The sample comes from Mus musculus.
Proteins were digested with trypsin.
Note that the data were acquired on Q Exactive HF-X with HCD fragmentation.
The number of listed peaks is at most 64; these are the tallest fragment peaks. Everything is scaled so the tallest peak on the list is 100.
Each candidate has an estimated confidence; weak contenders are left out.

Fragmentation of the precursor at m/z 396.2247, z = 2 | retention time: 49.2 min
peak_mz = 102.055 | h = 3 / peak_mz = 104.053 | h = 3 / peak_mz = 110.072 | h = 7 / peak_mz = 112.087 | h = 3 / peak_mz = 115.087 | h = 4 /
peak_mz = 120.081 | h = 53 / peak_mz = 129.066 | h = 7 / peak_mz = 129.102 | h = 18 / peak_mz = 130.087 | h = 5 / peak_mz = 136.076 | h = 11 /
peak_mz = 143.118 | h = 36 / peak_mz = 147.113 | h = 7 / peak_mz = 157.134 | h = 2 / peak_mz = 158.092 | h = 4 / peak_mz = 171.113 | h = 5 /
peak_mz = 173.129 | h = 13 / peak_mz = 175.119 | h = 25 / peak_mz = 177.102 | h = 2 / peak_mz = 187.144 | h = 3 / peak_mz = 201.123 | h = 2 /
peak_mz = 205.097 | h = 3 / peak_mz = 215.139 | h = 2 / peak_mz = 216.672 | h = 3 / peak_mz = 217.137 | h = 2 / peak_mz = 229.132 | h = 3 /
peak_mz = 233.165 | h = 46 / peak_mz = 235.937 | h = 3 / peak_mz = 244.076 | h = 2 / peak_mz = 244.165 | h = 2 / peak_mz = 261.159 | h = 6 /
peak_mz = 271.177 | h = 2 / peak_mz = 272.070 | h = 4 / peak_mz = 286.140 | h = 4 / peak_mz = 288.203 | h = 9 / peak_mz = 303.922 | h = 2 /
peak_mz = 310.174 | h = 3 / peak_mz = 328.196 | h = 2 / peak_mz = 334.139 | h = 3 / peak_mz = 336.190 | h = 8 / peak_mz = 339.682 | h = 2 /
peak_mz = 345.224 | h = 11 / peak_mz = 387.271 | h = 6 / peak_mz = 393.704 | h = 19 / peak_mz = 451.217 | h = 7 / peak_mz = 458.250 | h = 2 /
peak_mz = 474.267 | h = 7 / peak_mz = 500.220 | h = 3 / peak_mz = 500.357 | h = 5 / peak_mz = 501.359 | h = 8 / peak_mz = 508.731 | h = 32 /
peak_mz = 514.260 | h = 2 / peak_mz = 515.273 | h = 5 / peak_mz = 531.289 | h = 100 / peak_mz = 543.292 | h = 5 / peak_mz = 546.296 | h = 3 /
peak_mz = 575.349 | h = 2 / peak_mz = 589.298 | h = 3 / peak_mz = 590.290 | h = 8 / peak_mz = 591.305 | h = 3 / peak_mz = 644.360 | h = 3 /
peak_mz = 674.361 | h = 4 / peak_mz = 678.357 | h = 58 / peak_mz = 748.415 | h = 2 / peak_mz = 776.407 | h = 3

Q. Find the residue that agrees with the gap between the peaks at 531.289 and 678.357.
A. A difference of 147.068 is observed; it matches phenylalanine (F), residue mass 147.068.

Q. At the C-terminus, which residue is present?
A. The residue is arginine (R).

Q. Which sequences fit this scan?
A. IFGEVAR
Chance of being right: 0.99

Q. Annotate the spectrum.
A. 102.055 imm. E; 112.087 imm. R-NH3; 120.081 imm. F; 143.118 internal VA-CO; 158.092 y_1-NH3+; 171.113 internal VA; 175.119 y_1+; 177.102 internal FG-CO; 205.097 internal FG; 229.132 y_2-NH3+; 233.165 a_2+; 261.159 b_2+; 286.140 internal GEV; 328.196 y_3-NH3+; 334.139 internal FGE; 339.682 y_6++; 345.224 y_3+; 474.267 y_4+; 514.260 y_5-NH3+; 531.289 y_5+; 546.296 b_5+; 678.357 y_6+

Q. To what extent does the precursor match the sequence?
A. +1.4 ppm, based on a calculated m/z of 396.2241.

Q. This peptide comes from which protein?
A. Small ribosomal subunit protein mS33 (Mrps33, Q9D2R8), residues 18 to 24.

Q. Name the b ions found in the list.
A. b2 and b5.

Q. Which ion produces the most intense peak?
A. Ion: y_5+. m/z: 531.289. Corresponds to the last 5 residues (GEVAR), charge 1+.